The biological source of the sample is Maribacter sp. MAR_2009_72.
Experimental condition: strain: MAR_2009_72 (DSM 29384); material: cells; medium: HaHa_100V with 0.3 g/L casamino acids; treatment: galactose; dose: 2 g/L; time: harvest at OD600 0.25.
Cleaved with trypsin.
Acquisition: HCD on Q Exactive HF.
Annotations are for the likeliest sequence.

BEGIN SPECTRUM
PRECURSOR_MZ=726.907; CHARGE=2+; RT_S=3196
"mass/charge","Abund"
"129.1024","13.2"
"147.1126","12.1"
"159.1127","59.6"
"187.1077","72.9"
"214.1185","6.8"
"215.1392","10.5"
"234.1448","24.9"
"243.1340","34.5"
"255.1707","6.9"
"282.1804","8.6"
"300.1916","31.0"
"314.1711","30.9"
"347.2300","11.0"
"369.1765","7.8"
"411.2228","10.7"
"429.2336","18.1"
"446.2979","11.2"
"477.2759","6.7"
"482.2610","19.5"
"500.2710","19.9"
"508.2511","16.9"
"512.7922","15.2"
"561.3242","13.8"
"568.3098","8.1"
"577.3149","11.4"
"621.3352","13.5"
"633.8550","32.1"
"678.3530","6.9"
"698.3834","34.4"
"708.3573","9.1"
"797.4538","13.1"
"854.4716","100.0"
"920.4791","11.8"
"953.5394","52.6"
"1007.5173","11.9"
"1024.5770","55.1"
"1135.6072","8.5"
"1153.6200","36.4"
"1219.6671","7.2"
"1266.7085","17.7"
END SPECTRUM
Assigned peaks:
y1 +K: 147.1126
y2 +S: 234.1448
y3 +L: 347.2300
y4 +V: 446.2979
y5 +D: 561.3242
y6 +H: 698.3834
y7 +V: 797.4538
y8 +G: 854.4716
y9 +V: 953.5394
y9^2+: 477.2759
y10 +A: 1024.5770
y10^2+: 512.7922
y11 +E: 1153.6200
y11^2+: 577.3149
y12 +L: 1266.7085
y12^2+: 633.8550
b2 +SV: 187.1077
b3 +L: 300.1916
b4 +E: 429.2336
b5 +A: 500.2710
b10: 1007.5173
b12 +VL: 1219.6671
y1-H2O: 129.1024
y11-H2O: 1135.6072
y11-H2O^2+: 568.3098
b3-H2O: 282.1804
b4-H2O: 411.2228
b5-H2O: 482.2610
a2: 159.1127
internal-LE-CO: 215.1392
internal-LE: 243.1340
internal-LEA: 314.1711
Candidates, best first:
  SVLEAVGVHDVLSK (99%)
Modifications: none
Explained intensity: 91%
Backbone bonds with an ion: 12 of 13
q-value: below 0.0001
Precursor neutral mass: 1451.799 Da